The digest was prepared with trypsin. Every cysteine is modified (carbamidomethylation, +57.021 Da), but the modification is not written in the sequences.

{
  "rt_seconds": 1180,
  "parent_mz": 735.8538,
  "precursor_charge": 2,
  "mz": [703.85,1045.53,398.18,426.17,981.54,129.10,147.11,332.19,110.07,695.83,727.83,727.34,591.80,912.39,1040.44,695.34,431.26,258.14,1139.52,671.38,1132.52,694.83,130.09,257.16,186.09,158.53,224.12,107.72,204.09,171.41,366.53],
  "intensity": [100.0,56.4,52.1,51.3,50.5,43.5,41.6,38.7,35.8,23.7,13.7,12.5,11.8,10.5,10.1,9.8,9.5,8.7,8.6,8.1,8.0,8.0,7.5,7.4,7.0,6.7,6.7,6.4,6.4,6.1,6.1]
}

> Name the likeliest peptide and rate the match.
SSNHPEM[Oxidation]IQVGQK 99%

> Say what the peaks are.
147.11 -> y1 | 332.19 -> y3 | 431.26 -> y4 | 1045.53 -> y9 | 591.80 -> y10^2+ | 426.17 -> b4 | 912.39 -> b8 | 1040.44 -> b9 | 1139.52 -> b10 | 129.10 -> y1-H2O | 130.09 -> y1-NH3 | 258.14 -> y2-NH3 | 981.54 -> y9-CH4SO | 398.18 -> a4 | 703.85 -> precursor-CH4SO^2+ | 727.34 -> precursor-NH3^2+ | 186.09 -> int(GQ) | 110.07 -> imm H

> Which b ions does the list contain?
b4, b8, b9 and b10.